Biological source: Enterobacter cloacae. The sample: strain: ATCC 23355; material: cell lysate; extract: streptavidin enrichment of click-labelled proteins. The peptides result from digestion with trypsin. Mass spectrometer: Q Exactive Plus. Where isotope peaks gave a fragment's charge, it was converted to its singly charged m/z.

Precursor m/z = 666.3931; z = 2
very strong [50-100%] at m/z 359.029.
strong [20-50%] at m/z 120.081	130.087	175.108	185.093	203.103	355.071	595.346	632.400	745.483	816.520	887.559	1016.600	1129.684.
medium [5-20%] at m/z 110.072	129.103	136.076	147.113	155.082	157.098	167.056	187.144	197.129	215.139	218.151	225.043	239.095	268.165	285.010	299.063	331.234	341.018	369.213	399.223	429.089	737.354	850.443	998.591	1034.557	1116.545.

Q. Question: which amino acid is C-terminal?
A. Lysine (K)

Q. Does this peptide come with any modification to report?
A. Yes. On the peptide: formylation on T4.

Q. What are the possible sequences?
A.
1. TTLT(fo)AAITTVLAK - 0.90

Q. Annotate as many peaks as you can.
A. b(2) 203.103 | y(8) 816.520 | y(11) 1129.684 | a(2) 175.108 | y(10) 1016.600 | y(9) 887.559 | y(1)-NH3 130.087 | y(7) 745.483 | y(6) 632.400 | b(2)-H2O 185.093 | y(10)-H2O 998.591 | internal-TL 215.139 | y(1)-H2O 129.103 | internal-TL-H2O 197.129 | y(3) 331.234 | internal-TL-CO 187.144 | y(1) 147.113 | y(2) 218.151

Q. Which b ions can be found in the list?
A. b2.

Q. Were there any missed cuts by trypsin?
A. There are none.